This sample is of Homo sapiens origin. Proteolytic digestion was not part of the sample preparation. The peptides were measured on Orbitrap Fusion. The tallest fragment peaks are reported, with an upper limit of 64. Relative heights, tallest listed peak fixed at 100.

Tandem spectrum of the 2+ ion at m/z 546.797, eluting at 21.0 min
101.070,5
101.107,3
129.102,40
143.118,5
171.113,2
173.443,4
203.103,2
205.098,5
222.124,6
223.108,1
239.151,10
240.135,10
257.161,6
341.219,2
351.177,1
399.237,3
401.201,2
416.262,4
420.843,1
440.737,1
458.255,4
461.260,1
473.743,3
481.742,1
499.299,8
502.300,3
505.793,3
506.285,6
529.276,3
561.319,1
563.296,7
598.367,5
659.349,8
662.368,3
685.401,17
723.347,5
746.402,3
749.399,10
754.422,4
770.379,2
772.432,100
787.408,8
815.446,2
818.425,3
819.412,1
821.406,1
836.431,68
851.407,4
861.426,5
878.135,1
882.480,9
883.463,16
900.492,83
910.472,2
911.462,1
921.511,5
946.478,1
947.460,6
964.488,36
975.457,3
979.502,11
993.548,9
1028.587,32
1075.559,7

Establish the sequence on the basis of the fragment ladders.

The precursor is at m/z 546.797, its charge is 2+, and its neutral mass is 1091.579 Da.

y series, reading in from the C-terminus, initial value water plus a proton (19.018):
y(n) 416.262: +397.244 = a gap of unknown composition
y(n) 563.296: +147.034 = M(+15.99)
y(n) 662.368: +99.072 = V
y(n) 749.399: +87.031 = S
y(n) 836.431: +87.032 = S
y(n) 964.488: +128.057 = Q
Going from the last y ion to the whole peptide (MH+): 128.10 = K

Combined: KQSSVM(ox)[397.244]. These steps give only the mass of each gap.

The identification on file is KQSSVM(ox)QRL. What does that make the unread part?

Gap 397.244 -> QRL (397.244)
Peptide mass: 1091.576 Da (calculated).

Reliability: 99%
Marked peaks: 772.432: y7-CH4SO | 900.492: y8-CH4SO | 836.431: y7 | 964.488: y8 | 685.401: y6-CH4SO | 240.135: b2-NH3 | 239.151: b2-H2O | 749.399: y6 | 499.299: y4-CH4SO | 563.296: y4 | 257.161: b2 | 947.460: y8-NH3 | 101.070: Q immonium | 598.367: y5-CH4SO | 416.262: y3 | 818.425: y7-H2O | 399.237: y3-NH3 | 101.107: a1 | 473.743: y8-H2O++ | 662.368: y5 | 946.478: y8-H2O | 819.412: y7-NH3